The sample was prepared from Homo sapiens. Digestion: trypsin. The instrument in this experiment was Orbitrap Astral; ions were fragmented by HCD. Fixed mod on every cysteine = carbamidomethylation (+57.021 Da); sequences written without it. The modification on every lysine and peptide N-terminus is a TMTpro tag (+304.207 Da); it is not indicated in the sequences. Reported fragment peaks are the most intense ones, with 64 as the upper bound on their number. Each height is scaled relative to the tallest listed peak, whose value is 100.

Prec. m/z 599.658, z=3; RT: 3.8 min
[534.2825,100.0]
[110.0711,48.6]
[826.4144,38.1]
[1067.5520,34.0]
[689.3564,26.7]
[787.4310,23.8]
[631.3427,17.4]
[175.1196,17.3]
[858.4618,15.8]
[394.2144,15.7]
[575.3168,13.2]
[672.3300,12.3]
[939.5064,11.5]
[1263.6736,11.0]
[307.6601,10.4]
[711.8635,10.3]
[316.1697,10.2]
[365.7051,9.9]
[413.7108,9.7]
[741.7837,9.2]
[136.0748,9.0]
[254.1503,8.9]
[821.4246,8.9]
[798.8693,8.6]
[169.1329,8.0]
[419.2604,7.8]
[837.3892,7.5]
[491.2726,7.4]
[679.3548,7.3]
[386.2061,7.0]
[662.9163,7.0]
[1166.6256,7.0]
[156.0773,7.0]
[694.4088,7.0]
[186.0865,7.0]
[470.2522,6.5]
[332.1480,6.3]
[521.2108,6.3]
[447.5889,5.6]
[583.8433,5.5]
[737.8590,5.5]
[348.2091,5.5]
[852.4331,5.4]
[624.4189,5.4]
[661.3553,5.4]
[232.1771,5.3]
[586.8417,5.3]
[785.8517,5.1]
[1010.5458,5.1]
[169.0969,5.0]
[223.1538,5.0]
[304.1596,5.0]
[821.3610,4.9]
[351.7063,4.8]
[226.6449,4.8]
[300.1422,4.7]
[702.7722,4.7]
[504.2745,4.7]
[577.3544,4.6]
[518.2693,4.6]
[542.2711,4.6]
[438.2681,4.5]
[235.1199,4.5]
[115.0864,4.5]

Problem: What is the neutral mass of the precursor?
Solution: 1795.952 Da, found by subtracting 1.00728 from the m/z and multiplying the difference by 3.

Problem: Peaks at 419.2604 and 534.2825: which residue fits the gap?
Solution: Gap of 115.0221 observed, consistent with residue mass 115.0269 for aspartate (D).

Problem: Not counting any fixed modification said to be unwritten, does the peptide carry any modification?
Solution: No modifications to list.

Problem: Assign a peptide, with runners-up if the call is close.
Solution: NDPVGAIHNAESLR
Match confidence: 0.99

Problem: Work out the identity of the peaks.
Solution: Imm-H at 110.0711; y1 at 175.1196; int NA at 186.0865; int PVG at 254.1503; y7(2+) at 413.7108; b1 at 419.2604; int PVGAI at 438.2681; y8(2+) at 470.2522; y4 at 504.2745; b2 at 534.2825; y5 at 575.3168; b3 at 631.3427; y6-NH3 at 672.3300; y6 at 689.3564; b11(2+) at 711.8635; b5 at 787.4310; y7 at 826.4144; b6 at 858.4618; y8 at 939.5064; y9 at 1010.5458; y10 at 1067.5520; y11 at 1166.6256; y12 at 1263.6736